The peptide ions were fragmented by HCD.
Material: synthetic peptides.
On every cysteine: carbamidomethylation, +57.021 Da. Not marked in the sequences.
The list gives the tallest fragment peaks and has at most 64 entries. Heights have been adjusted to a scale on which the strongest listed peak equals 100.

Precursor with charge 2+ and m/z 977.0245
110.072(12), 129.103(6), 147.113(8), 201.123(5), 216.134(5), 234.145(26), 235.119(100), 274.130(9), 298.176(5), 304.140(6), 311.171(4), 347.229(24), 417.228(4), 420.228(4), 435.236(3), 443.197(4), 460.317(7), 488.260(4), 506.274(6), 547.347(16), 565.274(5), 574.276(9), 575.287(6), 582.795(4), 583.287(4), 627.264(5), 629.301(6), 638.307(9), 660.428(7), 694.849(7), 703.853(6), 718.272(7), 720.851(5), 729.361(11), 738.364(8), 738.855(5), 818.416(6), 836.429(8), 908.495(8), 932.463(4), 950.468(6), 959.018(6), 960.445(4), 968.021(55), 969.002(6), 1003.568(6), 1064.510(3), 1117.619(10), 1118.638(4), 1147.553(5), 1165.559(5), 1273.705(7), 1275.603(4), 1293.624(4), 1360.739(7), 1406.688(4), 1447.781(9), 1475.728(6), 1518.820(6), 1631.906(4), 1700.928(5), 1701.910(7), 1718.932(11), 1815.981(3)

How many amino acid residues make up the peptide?
Its length is 20 residues.

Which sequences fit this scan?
{"HPSLASSGVNGGTQLSILSK": "99%"}

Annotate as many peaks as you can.
147.11 is y1; 234.15 is y2; 347.23 is y3; 460.32 is y4; 547.35 is y5; 660.43 is y6; 1003.57 is y10; 1117.62 is y11; 1273.71 is y13; 1360.74 is y14; 1447.78 is y15; 1518.82 is y16; 1631.91 is y17; 1718.93 is y18; 1815.98 is y19; 908.50 is y19++; 235.12 is b2; 435.24 is b4; 506.27 is b5; 836.43 is b9; 950.47 is b10; 1064.51 is b12; 1165.56 is b13; 583.29 is b13++; 1293.62 is b14; 1406.69 is b15; 703.85 is b15++; 129.10 is y1-H2O; 216.13 is y2-H2O; 1700.93 is y18-H2O; 304.14 is b3-H2O; 417.23 is b4-H2O; 488.26 is b5-H2O; 575.29 is b6-H2O; 818.42 is b9-H2O; 932.46 is b10-H2O; 1147.55 is b13-H2O; 574.28 is b13-H2O++; 1275.60 is b14-H2O; 638.31 is b14-H2O++; 694.85 is b15-H2O++; 1475.73 is b16-H2O; 738.36 is b16-H2O++; 738.86 is b16-NH3++; 1701.91 is b18-H2O; 968.02 is precursor-H2O++; 201.12 is internal SL; 298.18 is internal PSL; 110.07 is H immonium

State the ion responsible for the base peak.
m/z 235.119 is due to b2, that is, the first 2 residues (HP), charge 1+.

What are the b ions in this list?
b2, b4, b5, b9, b10, b12, b13, b14 and b15.

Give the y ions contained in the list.
y1, y2, y3, y4, y5, y6, y10, y11, y13, y14, y15, y16, y17, y18 and y19.